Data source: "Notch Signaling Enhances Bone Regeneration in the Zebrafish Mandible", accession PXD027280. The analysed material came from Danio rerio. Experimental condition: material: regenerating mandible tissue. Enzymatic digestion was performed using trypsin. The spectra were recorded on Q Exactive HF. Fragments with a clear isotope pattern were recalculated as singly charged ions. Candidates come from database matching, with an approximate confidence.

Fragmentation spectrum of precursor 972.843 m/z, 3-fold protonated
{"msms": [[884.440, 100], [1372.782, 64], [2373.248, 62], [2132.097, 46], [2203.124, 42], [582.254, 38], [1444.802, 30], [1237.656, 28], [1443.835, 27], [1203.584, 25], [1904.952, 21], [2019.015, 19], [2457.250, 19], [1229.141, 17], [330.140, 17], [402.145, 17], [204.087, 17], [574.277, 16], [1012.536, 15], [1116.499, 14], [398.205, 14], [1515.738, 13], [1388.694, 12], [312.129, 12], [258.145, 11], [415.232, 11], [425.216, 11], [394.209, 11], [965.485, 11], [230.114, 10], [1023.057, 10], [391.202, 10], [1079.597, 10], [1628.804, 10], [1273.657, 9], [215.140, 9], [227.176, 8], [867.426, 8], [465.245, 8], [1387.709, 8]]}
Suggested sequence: GGNTLTGLALNYILQNNFKPNVGMRPN
Confidence: secure
Formula: C128H206N38O38S
Calculated monoisotopic mass: 2915.5076 Da
Intensity explained: 59%
Cleavages seen: 15 of 26
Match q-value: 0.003
Taxon: Danio rerio
Residues whose order the peaks leave open: G1-T4, G7-L8, Y12-I13, N17-F18, P20-V22, G23-R25, P26-N27
Interpreted peaks:
internal TL: 215.140
internal IL: 227.176
y2: 230.114
b4-H2O: 312.129
b4: 330.140
b5-H2O: 425.216
y5: 574.277
y8-NH3: 867.426
y8: 884.440
b11: 1012.536
y22-NH3++: 1229.141
y22++: 1237.656
y11: 1273.657
y12: 1387.709
y13: 1515.738
y14: 1628.804
b18: 1904.952
y17: 2019.015
y18: 2132.097
y19: 2203.124
y21: 2373.248
y22-NH3: 2457.250